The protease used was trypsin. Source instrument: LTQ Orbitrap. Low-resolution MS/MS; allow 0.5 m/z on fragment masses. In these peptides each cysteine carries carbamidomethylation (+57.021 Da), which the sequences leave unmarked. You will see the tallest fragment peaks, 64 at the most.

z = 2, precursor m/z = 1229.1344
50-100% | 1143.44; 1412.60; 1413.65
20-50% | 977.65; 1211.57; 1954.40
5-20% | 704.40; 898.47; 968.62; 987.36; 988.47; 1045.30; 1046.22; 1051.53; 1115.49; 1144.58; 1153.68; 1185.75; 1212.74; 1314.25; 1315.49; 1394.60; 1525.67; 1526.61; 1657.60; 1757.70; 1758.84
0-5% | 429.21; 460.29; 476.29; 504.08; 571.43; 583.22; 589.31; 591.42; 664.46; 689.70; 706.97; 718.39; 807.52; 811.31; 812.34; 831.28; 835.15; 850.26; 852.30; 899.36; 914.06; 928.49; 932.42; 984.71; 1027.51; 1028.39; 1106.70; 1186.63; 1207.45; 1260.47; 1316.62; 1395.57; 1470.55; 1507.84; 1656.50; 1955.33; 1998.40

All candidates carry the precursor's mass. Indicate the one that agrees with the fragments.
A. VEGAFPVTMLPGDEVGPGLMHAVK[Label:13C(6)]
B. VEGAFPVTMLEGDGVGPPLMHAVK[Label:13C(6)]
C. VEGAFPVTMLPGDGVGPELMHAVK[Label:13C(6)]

Answer: C
b and y ions that find a matching peak: 20 for A, 18 for B and 22 for C.

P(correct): 99%
Peak identities:
y14 1412.60
y11 1143.44
y14 isotope 1413.65
y19 2+ 977.65
y15 1525.67
y9 987.36
y11 isotope 1144.58
y13 1315.49
y22 2+ 1115.49
b10 1045.30
y15 isotope 1526.61
y17 1757.70
y14-H2O 1394.60
y9 isotope 988.47
y17 isotope 1758.84
y6 704.40
b10 isotope 1046.22
b10-H2O 1027.51
b9 932.42
b15 1470.55
y13 isotope 1316.62
b6-H2O 583.22
b5 504.08